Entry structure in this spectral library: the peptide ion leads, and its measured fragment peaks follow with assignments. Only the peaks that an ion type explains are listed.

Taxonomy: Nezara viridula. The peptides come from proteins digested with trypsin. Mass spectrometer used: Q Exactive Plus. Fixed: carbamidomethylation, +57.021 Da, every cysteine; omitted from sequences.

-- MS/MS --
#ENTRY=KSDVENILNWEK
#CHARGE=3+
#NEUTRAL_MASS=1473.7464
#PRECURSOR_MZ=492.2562
"m/e","abundance","Annotation"
"102.055","215","Imm-E"
"129.102","242","y1-H2O"
"130.086","109","y1-NH3"
"147.112","198","y1"
"159.091","203","Imm-W"
"200.139","145","NI-CO internal"
"226.081","73","EN-H2O internal"
"228.133","209","NI internal"
"244.092","50","EN internal"
"258.144","142","y2-H2O"
"273.135","105","NW-CO internal"
"276.155","214","y2"
"301.129","162","NW internal"
"313.149","69","b3-H2O"
"316.128","67","WE internal"
"331.161","89","b3"
"402.231","48","a4"
"412.218","57","b4-H2O"
"414.213","102","LNW internal"
"430.170","120","NWE internal"
"430.228","367","b4"
"462.234","293","y3"
"541.260","96","b5-H2O"
"543.253","62","LNWE internal"
"559.266","370","b5"
"576.276","881","y4"
"655.303","53","b6-H2O"
"656.288","481","b6-NH3"
"672.335","59","y5-NH3"
"673.313","629","b6"
"689.360","1000","y5"
"758.396","65","a7"
"769.372","140","b7-NH3"
"786.396","281","b7"
"802.441","100","y6"
P(correct): 0.99